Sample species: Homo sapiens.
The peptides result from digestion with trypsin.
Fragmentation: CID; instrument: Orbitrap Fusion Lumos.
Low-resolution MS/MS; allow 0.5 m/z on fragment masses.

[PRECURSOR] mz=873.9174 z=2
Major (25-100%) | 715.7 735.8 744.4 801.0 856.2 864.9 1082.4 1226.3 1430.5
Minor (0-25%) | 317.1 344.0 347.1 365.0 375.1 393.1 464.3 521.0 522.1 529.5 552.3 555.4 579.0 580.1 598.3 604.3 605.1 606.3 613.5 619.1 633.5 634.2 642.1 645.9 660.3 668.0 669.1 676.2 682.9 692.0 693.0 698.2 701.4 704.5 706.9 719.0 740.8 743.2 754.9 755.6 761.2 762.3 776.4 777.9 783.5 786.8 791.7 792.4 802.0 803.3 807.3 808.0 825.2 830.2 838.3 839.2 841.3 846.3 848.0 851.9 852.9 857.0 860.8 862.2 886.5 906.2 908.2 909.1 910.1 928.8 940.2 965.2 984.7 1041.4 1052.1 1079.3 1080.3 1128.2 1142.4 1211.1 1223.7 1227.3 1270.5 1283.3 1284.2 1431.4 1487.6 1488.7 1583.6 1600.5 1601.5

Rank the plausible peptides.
{"[+229.1629]-NNFSDTGNFGFGIQ": "99%"}

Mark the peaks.
- 1226.3: b9
- 1430.5: b11
- 864.9: precursor-H2O^2
- 1227.3: b9 isotope
- 1079.3: b8
- 1601.5: b13 isotope
- 1487.6: b12
- 521.0: y5
- 668.0: y6
- 605.1: b3
- 1600.5: b13
- 692.0: b4
- 1431.4: b11 isotope
- 839.2: y8
- 908.2: b6
- 1283.3: b10
- 807.3: b5
- 1488.7: b12 isotope
- 1284.2: b10 isotope
- 317.1: y3
- 1080.3: b8 isotope
- 965.2: b7
- 1142.4: y11
- 1583.6: b13-NH3
- 522.1: y5 isotope
- 606.3: b3 isotope
- 669.1: y6 isotope
- 940.2: y9
- 344.0: b1

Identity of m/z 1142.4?
m/z 1142.4 is labelled y11, which refers to the last 11 residues (SDTGNFGFGIQ), charge 1+.

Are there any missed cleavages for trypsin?
Count: 0.

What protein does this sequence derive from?
Large ribosomal subunit protein uL5 (RPL11, P62913), residues 97 to 110.